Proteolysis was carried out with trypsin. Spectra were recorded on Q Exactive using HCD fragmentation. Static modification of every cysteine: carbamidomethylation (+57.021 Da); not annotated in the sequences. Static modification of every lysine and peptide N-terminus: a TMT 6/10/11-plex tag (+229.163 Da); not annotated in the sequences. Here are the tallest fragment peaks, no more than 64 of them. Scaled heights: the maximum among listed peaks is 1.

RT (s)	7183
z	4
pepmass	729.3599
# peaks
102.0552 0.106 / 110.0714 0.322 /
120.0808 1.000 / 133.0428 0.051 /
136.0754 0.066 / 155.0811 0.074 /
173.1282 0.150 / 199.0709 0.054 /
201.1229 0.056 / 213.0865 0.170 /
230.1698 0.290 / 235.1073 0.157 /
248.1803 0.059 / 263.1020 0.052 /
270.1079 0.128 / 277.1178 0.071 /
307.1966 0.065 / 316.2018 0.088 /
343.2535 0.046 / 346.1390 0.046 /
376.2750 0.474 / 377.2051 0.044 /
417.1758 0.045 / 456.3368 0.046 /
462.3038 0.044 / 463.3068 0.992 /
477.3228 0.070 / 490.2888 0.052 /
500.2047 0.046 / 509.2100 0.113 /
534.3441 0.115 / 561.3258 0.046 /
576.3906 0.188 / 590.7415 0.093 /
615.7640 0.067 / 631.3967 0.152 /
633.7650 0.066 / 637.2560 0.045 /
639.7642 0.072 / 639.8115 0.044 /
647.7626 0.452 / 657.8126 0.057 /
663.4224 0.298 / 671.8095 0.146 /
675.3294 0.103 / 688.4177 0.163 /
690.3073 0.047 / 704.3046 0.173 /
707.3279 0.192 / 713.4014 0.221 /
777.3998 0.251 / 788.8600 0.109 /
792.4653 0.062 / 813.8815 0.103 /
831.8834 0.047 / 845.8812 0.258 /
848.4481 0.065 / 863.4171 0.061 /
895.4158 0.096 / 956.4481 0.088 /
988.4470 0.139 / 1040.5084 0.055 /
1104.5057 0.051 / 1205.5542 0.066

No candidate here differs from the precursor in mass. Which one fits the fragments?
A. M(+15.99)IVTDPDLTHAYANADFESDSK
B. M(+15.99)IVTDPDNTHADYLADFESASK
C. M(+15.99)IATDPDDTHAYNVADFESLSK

Candidate C. The b and y ion matches total 4 for A, 5 for B and 17 for C.

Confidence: 0.99
Interpreted peaks: 376.2750 [y1], 463.3068 [y2], 576.3906 [y3], 663.4224 [y4], 792.4653 [y5], 377.2051 [b1], 490.2888 [b2], 561.3258 [b3], 777.3998 [b5], 1104.5057 [b8], 1205.5542 [b9], 671.8095 [b10++], 707.3279 [b11++], 788.8600 [b12++], 845.8812 [b13++], 895.4158 [b14++], 988.4470 [b16++], 713.4014 [b5-CH4SO], 1040.5084 [b8-CH4SO], 173.1282 [internal SL-CO], 201.1229 [internal SL], 213.0865 [internal DP], 235.1073 [internal AY], 263.1020 [internal DF], 277.1178 [internal FE], 637.2560 [internal PDDTHA], 102.0552 [immonium E], 110.0714 [immonium H], 120.0808 [immonium F], 136.0754 [immonium Y], 230.1698 [intact tag]